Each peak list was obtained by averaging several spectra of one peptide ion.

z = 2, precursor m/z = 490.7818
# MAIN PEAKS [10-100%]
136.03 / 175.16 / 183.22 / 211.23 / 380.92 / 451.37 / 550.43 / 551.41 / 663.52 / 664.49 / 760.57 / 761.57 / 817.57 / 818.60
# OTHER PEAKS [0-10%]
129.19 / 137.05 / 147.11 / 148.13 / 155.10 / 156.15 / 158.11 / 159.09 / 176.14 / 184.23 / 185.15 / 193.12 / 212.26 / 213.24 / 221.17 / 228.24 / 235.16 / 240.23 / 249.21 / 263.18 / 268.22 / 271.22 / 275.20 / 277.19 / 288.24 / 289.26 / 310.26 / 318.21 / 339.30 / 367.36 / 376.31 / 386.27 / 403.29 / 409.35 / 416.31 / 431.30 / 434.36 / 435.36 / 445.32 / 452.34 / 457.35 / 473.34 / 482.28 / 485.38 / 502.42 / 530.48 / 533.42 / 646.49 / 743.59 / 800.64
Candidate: YGPLVYLR
How sure: 0.99
Formula: C48H73N11O11; Monoisotopic mass: 979.5491 Da; Intensity explained: 66%; Cleavages seen: 7 of 7
Fragment matches: 550.43 -> y4, 663.52 -> y5, 817.57 -> y7, 451.37 -> y3, 760.57 -> y6, 380.92 -> y6++, 551.41 -> y4 M+1, 175.16 -> y1, 664.49 -> y5 M+1, 818.60 -> y7 M+1, 761.57 -> y6 M+1, 452.34 -> y3 M+1, 221.17 -> b2, 193.12 -> a2, 288.24 -> y2, 434.36 -> y3-NH3, 318.21 -> b3, 403.29 -> a4, 271.22 -> y2-NH3, 158.11 -> y1-NH3, 800.64 -> y7-NH3, 502.42 -> a5, 533.42 -> y4-NH3, 435.36 -> y3-NH3 M+1

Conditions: In terms of species, the sample is from Zea mays. Spectra were acquired by HCD fragmentation. MS2 resolution: low (0.5 m/z tolerance).